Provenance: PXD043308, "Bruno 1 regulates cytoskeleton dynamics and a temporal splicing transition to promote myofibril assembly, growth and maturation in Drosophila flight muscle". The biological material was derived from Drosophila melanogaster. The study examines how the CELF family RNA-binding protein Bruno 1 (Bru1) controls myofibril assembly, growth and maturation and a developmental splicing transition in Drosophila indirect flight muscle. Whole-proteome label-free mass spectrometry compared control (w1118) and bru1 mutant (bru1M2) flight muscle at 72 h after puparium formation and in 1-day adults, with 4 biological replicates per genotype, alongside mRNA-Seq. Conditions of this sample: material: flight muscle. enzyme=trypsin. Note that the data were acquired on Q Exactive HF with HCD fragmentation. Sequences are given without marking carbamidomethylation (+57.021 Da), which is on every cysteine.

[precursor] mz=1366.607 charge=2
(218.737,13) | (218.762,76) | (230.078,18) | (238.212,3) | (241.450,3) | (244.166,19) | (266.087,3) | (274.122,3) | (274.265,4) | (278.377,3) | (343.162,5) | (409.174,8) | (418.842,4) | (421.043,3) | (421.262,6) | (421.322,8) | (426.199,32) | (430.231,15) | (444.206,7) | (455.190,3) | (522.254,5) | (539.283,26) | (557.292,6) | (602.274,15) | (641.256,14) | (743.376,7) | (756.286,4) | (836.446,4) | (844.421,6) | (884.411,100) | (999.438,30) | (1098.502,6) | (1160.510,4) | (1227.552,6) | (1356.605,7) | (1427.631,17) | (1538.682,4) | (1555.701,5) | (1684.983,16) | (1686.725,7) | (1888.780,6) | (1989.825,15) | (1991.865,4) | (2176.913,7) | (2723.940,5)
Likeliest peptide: DNLTLWTSDMQAEEVDPNAGDGEPK (0.99)
Formula: C114H174N30O46S
Calculated monoisotopic mass: 2731.1919 Da
Explained intensity: 65%
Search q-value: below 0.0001
Protein's organism: Drosophila melanogaster
Measured neutral mass: 2731.199 Da
Identified fragments: b2 = 230.078; y2 = 244.166; b3 = 343.162; b4-H2O = 426.199; y4 = 430.231; b4 = 444.206; internal PNAGD = 455.190; b5-H2O = 539.283; b5 = 557.292; y6 = 602.274; b6 = 743.376; b7 = 844.421; y9 = 884.411; y10 = 999.438; y11 = 1098.502; b10-NH3 = 1160.510; y12 = 1227.552; y13 = 1356.605; y14 = 1427.631; y15-NH3 = 1538.682; y15 = 1555.701; y16 = 1686.725; y18 = 1888.780; y19 = 1989.825